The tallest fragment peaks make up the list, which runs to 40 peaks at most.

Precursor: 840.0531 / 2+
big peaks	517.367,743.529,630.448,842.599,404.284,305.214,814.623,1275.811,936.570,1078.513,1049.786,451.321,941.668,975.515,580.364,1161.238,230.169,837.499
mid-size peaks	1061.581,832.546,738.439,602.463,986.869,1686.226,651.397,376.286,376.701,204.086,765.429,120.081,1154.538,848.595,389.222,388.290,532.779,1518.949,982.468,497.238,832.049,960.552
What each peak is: 451.321: y1+ +K[+304.2071]; 580.364: y2+ +E; 651.397: y3+ +A; 738.439: y4+ +S; 837.499: y5+ +V; 936.570: y6+ +V; 1275.811: y9+ +LIL; 404.284: b1+ +[+304.2071]-V; 517.367: b2+ +L; 630.448: b3+ +I; 743.529: b4+ +L; 842.599: b5+ +V; 941.668: b6+ +V; 376.286: a1+; 602.463: a3+; 305.214: tag ion
Sequence: [+304.2071]-VLILVVSAEK[+304.2071] - 99%
Modified residues: a TMTpro tag on the N-terminus and a TMTpro tag on K10
Molecular formula: C66[13C]14H141N13[15N]4O20
Calculated monoisotopic mass: 1678.0890 Da
Matched intensity: 60%
Organism: Homo sapiens
Observed mass: 1678.092 Da
Order taken from the database: none

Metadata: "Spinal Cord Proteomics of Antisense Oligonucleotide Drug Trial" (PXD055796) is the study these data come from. This sample is of Homo sapiens origin. Conditions of this sample: run type: fraction series; material: spinal cord tissue; extract: high-pH reversed-phase peptide fraction; fraction: 43. Peptides were produced with trypsin as the protease. MS2 spectra: HCD, acquired on Orbitrap Astral.